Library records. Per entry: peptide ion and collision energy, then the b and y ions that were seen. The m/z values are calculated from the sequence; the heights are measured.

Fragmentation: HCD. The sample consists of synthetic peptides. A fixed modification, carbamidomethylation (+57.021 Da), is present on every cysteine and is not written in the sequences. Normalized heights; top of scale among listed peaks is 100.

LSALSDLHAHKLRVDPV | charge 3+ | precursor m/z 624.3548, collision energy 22
118.086	1	y(1)
201.123	49	b(2)
215.139	40	y(2)
272.160	17	b(3)
330.166	1	y(3)
385.245	9	b(4)
413.761	1	y(7)^2+
472.277	2	b(5)
482.290	2	y(8)^2+
523.275	1	b(10)^2+
585.336	3	y(5)
586.338	6	y(10)^2+
587.322	11	b(11)^2+
642.880	12	y(11)^2+
698.420	2	y(6)
700.388	14	b(7)
700.394	14	y(12)^2+
743.910	76	y(13)^2+
800.452	41	y(14)^2+
826.515	1	y(7)
828.963	19	b(15)^2+
835.970	100	y(15)^2+
837.446	1	b(8)
879.487	60	y(16)^2+
963.573	1	y(8)

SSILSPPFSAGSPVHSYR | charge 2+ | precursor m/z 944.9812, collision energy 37
175.071	5	b(2)
175.119	20	y(1)
288.155	22	b(3)
425.214	15	y(3)
562.273	14	y(4)
604.296	4	y(11)^2+
652.823	25	y(12)^2+
701.349	80	y(13)^2+
758.394	36	y(6)
845.426	13	y(7)
902.448	37	y(8)
973.485	27	y(9)
1060.517	50	y(10)
1207.585	30	y(11)
1304.638	65	y(12)
1401.691	100	y(13)
1488.723	26	y(14)

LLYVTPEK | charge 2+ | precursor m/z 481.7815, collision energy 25
147.113	1	y(1)
227.175	34	b(2)
276.155	1	y(2)
368.697	6	y(6)^2+
373.208	13	y(3)
390.239	5	b(3)
425.239	2	y(7)^2+
474.256	12	y(4)
489.307	1	b(4)
573.324	15	y(5)
590.355	1	b(5)
736.388	100	y(6)
816.450	1	b(7)
849.472	11	y(7)

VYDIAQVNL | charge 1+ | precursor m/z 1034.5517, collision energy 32
246.145	9	y(2)
263.139	14	b(2)
345.213	4	y(3)
378.166	100	b(3)
473.272	4	y(4)
491.250	19	b(4)
562.287	26	b(5)
690.346	21	b(6)
789.414	9	b(7)

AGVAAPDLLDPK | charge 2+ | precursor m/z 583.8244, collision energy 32
129.066	3	b(2)
147.113	4	y(1)
228.134	48	b(3)
244.166	58	y(2)
299.171	32	b(4)
359.193	9	y(3)
370.208	14	b(5)
399.224	9	y(7)^2+
434.742	2	y(8)^2+
467.261	1	b(6)
470.261	1	y(9)^2+
472.277	4	y(4)
582.288	1	b(7)
585.361	11	y(5)
695.372	1	b(8)
700.388	4	y(6)
797.440	100	y(7)
868.477	35	y(8)
923.483	1	b(10)
939.515	45	y(9)
1038.583	1	y(10)
1095.604	1	y(11)

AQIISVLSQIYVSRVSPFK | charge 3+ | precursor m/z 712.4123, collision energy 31
147.113	5	y(1)
200.103	100	b(2)
294.181	1	y(2)
313.187	39	b(3)
391.234	15	y(3)
426.271	5	b(4)
478.266	8	y(4)
513.303	2	b(5)
541.803	2	y(9)^2+
577.334	3	y(5)
598.345	2	y(10)^2+
612.372	1	b(6)
662.375	4	y(11)^2+
705.891	19	y(12)^2+
733.436	2	y(6)
762.433	28	y(13)^2+
811.967	14	y(14)^2+
820.468	8	y(7)
855.483	66	y(15)^2+
912.025	58	y(16)^2+
919.536	8	y(8)
968.567	44	y(17)^2+
1082.599	20	y(9)
1195.683	9	y(10)
1323.742	4	y(11)
1410.774	8	y(12)
1523.858	3	y(13)

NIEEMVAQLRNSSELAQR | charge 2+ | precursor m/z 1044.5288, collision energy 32
175.119	90	y(1)
228.134	36	b(2)
357.177	33	b(3)
374.215	12	y(3)
486.219	55	b(4)
487.299	55	y(4)
617.260	19	b(5)
651.350	30	y(11)^2+
716.328	24	b(6)
790.405	19	y(7)
801.923	100	y(14)^2+
857.925	13	b(15)^2+
866.444	71	y(15)^2+
904.448	33	y(8)
1184.609	15	b(10)
1601.759	47	b(14)
1714.843	23	b(15)
1785.880	19	b(16)
1913.939	23	b(17)

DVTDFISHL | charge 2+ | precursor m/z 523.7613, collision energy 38
132.102	4	y(1)
215.103	49	b(2)
269.161	100	y(2)
316.150	5	b(3)
356.193	89	y(3)
431.177	2	b(4)
469.277	22	y(4)
616.345	28	y(5)
731.372	16	y(6)
832.420	26	y(7)

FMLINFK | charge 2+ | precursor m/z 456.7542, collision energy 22
147.113	1	y(1)
279.116	29	b(2)
294.181	2	y(2)
317.700	1	y(5)^2+
383.220	2	y(6)^2+
392.200	5	b(3)
408.224	6	y(3)
505.284	1	b(4)
521.308	18	y(4)
619.327	1	b(5)
634.392	100	y(5)
765.433	20	y(6)

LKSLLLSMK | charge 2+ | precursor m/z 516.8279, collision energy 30
147.113	11	y(1)
242.186	18	b(2)
278.153	4	y(2)
329.218	3	b(3)
365.185	12	y(3)
442.302	1	b(4)
460.286	24	y(8)^2+
478.269	7	y(4)
555.386	2	b(5)
591.353	8	y(5)
668.471	1	b(6)
704.438	10	y(6)
755.503	1	b(7)
791.470	100	y(7)
919.565	7	y(8)

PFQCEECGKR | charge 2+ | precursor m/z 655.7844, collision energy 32
175.119	27	y(1)
245.128	51	b(2)
303.214	4	y(2)
360.235	12	y(3)
373.187	32	b(3)
469.695	8	y(7)^2+
520.266	23	y(4)
533.218	5	b(4)
533.724	21	y(8)^2+
607.258	49	y(9)^2+
649.309	26	y(5)
662.260	4	b(5)
778.351	30	y(6)
791.303	3	b(6)
938.382	100	y(7)
1066.440	90	y(8)
1136.450	4	b(9)
1213.509	39	y(9)